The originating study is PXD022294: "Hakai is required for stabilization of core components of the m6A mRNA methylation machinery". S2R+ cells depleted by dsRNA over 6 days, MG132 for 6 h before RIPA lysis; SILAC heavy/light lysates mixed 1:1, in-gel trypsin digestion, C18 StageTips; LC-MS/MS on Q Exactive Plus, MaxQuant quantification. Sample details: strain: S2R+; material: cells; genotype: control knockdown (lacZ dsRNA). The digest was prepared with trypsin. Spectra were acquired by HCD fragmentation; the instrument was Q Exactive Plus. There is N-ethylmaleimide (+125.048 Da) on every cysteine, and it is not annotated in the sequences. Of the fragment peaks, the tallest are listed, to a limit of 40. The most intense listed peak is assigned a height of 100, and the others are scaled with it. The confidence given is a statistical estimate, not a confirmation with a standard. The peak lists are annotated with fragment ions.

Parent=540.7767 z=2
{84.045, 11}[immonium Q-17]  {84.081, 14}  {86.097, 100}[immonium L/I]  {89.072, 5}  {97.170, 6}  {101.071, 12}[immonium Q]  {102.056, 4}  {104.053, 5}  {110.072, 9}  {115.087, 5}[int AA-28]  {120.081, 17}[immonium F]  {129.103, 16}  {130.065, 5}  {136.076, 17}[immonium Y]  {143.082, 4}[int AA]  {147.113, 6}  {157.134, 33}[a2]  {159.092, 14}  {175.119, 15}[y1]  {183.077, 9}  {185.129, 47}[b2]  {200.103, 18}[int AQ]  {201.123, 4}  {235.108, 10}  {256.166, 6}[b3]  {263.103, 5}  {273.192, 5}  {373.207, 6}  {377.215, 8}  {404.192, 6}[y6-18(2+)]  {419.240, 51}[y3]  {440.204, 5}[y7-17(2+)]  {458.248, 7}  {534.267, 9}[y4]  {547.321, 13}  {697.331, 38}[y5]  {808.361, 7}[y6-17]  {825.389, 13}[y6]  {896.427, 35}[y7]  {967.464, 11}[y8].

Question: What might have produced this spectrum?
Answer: LAAQYDPFR
P(correct): 99%

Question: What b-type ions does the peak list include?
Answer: b2 and b3.

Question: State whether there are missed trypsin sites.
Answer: Missed cleavages: none.

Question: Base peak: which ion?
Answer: The annotation at m/z 86.097 is immonium L/I, which stands for the immonium ion of leucine or isoleucine.